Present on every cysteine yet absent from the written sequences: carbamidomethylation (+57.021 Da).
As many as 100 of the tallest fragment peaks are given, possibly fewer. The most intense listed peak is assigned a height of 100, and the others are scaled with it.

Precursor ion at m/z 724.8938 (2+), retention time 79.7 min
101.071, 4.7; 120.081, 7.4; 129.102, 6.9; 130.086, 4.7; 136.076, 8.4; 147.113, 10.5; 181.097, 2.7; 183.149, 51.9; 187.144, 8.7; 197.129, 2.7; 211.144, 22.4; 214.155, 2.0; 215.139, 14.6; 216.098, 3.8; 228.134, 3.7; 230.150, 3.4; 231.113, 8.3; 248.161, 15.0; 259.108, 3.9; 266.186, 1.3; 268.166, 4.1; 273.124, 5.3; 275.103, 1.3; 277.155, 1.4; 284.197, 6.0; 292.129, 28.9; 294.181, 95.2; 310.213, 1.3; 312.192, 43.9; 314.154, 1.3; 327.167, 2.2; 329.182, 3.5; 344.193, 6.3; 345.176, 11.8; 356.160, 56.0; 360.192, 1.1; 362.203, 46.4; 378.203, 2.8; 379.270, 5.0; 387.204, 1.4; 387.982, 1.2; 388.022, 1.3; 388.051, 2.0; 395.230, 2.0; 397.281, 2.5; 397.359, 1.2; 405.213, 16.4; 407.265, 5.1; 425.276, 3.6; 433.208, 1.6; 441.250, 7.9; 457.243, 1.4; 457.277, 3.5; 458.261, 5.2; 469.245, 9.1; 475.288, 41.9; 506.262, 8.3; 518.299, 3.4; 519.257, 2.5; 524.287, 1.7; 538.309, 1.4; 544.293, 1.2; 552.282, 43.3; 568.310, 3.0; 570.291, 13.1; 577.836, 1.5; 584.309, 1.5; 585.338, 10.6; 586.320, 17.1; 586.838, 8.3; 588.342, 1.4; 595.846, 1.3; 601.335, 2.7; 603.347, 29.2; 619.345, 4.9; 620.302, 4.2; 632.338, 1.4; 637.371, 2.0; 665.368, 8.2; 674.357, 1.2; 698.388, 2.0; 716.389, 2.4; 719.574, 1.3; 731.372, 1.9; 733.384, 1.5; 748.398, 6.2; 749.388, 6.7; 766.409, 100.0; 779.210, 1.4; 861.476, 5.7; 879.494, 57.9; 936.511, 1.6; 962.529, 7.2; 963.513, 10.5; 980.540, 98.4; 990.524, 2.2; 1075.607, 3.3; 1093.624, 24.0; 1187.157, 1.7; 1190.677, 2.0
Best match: (pyro)-QFPLTLYQINTK
How sure: confident
Modifications: cyclisation to pyroglutamate on the N-terminus; Molecular formula: C69H105N15O19; Precursor mass error: +1.3 ppm; Share of listed intensity explained: 92%; Bond coverage: 10 of 11; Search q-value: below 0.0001; Stretches of unproven order: Q1-F2
Annotation: 766.409 -> y6; 980.540 -> y8; 294.181 -> int(PLT-18); 879.494 -> y7; 356.160 -> b3; 183.149 -> int(PL-28); 362.203 -> y3; 312.192 -> int(PLT); 552.282 -> b5-18; 475.288 -> y4; 603.347 -> y5; 292.129 -> int(YQ); 1093.624 -> y9; 211.144 -> int(PL); 586.320 -> y5-17; 405.213 -> int(LYQ); 248.161 -> y2; 215.139 -> int(LT); 570.291 -> b5; 345.176 -> y3-17; 585.338 -> y5-18; 147.113 -> y1; 963.513 -> y8-17; 469.245 -> b4; 187.144 -> int(LT-28); 136.076 -> imm. Y; 231.113 -> a2; 506.262 -> int(TLYQ); 586.838 -> y10-18^2; 665.368 -> b6-18; 441.250 -> a4; 120.081 -> imm. F; 962.529 -> y8-18; 129.102 -> y1-18; 749.388 -> y6-17; 344.193 -> y3-18; 748.398 -> y6-18; 861.476 -> y7-18; 458.261 -> y4-17; 130.086 -> y1-17; 101.071 -> imm. Q; 259.108 -> b2; 216.098 -> int(NT); 228.134 -> int(IN); 425.276 -> int(PLTL); 457.277 -> y4-18; 329.182 -> int(INT); 230.150 -> y2-18; 518.299 -> int(LYQI); 1075.607 -> y9-18; 378.203 -> int(TLY); 197.129 -> int(LT-18); 519.257 -> int(YQIN); 1190.677 -> y10; 538.309 -> y9-18^2; 457.243 -> int(QINT); 277.155 -> int(LY); 588.342 -> int(PLTLY); 595.846 -> y10^2; 360.192 -> int(TLY-18)

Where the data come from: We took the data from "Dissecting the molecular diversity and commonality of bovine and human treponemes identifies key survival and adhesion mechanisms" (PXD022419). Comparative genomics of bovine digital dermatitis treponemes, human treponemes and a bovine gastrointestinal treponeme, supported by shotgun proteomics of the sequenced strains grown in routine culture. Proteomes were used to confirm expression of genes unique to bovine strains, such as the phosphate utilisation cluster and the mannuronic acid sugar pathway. The sample: organism: Treponema phagedenis; material: cell pellet. Digestion enzyme: trypsin. Source instrument: Q Exactive.